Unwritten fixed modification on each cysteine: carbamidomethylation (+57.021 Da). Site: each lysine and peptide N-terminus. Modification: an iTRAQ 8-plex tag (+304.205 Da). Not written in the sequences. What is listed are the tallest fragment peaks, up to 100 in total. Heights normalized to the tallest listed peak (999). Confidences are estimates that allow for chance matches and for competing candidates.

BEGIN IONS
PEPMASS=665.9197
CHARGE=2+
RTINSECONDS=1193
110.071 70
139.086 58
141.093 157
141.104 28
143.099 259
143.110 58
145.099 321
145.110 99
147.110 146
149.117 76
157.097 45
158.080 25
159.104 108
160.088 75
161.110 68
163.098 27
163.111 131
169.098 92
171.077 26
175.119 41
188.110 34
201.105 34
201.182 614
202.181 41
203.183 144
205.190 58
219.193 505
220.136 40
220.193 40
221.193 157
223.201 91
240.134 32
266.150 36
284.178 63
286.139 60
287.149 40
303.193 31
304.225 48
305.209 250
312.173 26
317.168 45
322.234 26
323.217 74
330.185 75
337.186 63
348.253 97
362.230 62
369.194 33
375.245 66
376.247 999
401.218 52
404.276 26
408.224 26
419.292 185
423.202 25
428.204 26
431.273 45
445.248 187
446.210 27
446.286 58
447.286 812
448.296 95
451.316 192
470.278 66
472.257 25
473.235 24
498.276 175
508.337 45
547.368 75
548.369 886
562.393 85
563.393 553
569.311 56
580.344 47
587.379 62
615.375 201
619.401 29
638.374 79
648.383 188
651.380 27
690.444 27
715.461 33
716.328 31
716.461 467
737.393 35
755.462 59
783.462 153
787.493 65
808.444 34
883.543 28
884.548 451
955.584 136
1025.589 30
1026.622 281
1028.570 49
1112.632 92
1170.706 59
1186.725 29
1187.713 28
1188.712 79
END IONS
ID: AAPAPAPK
Confidence: 99%
PTMs: only the fixed ones
Precursor mass error: +1.4 ppm
Matched intensity: 39%
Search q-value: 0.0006
What each peak is: APA internal 240.134; PAP internal 266.150; APAP internal 337.186; a1 348.253; b1 376.247; a2 419.292; b2 447.286; y1 451.316; y2 548.369; a4 587.379; b4 615.375; y3 619.401; y4 716.461; b6 783.462; y5 787.493; y6 884.548; y7 955.584

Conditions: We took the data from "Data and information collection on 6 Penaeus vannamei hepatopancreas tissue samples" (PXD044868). The sample comes from Penaeus vannamei. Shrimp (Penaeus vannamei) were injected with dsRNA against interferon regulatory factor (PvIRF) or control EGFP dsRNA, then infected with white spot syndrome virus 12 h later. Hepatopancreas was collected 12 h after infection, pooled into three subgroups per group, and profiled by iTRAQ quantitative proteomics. Experimental condition: material: hepatopancreas; treatment: white spot syndrome virus infection; time: 12 h post infection. Digestion enzyme: trypsin. The mass spectrometer used for acquisition was Q Exactive HF.